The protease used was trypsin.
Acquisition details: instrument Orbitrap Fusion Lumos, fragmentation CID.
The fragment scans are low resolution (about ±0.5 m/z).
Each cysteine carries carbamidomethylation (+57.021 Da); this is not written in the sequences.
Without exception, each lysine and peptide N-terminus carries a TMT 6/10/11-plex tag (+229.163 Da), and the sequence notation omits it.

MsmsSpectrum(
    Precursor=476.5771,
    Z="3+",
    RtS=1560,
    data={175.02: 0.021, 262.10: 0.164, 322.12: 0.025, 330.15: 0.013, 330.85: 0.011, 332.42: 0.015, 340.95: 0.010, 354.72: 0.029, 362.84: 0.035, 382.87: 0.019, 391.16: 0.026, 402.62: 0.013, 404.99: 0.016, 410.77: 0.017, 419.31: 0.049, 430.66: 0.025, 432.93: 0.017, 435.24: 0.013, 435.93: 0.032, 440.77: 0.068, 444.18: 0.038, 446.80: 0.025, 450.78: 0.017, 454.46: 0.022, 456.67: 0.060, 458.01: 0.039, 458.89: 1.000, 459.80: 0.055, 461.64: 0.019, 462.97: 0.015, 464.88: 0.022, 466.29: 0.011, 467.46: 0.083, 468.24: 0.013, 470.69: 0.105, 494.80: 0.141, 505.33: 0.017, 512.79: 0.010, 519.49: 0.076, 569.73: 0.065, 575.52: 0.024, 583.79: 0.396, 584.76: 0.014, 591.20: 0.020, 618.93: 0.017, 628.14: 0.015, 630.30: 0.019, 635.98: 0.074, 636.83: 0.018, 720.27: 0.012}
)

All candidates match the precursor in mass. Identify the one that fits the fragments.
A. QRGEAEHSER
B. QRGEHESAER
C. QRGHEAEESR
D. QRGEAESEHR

Selected: C, QRGHEAEESR. Ion types: b and y; matched: 5 for A, 4 for B, 11 for C and 4 for D.

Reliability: 98%
Peak labels:
| m/z | ion |
|---|---|
| 583.79 | b8++ |
| 262.10 | y2 |
| 470.69 | precursor-H2O+++ |
| 519.49 | b7++ |
| 419.31 | b5++ |
| 354.72 | b4++ |
| 391.16 | y3 |
| 175.02 | y1 |
| 591.20 | y5 |